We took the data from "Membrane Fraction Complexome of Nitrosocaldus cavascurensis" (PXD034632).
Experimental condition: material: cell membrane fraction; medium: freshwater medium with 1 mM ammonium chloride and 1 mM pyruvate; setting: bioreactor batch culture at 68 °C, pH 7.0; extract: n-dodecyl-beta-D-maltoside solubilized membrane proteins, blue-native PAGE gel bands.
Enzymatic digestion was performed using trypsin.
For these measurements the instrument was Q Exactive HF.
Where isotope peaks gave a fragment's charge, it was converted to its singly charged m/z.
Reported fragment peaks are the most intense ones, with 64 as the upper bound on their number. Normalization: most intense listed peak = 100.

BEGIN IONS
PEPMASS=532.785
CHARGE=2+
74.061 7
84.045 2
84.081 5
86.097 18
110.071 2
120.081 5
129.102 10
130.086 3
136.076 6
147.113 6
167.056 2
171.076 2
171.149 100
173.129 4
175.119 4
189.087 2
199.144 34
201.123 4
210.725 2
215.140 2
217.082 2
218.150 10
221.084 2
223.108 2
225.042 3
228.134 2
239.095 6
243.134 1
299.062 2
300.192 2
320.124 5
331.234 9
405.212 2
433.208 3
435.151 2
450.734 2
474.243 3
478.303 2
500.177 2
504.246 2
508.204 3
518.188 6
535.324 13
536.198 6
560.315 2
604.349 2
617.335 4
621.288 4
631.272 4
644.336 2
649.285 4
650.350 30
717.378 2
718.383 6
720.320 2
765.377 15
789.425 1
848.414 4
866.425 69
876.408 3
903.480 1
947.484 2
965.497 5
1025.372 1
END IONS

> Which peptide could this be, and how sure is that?
VVTDDGFIAK
Posterior probability: 99%
Other contenders: none in contention

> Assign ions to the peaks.
mz,ion
147.11,y1
218.15,y2
331.23,y3
478.30,y4
535.32,y5
650.35,y6
765.38,y7
866.43,y8
965.50,y9
199.14,b2
300.19,b3
129.10,y1-18
130.09,y1-17
201.12,y2-17
848.41,y8-18
947.48,y9-18
474.24,y9-18^2
171.15,a2
189.09,int TD-28
217.08,int TD
320.12,int DGF
433.21,int DGFI
435.15,int DDGF
74.06,Imm-T
84.08,Imm-K-17
86.10,Imm-L/I
120.08,Imm-F

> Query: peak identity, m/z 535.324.
m/z 535.324 is identified as y5, representing the last 5 residues (GFIAK), charge 1+.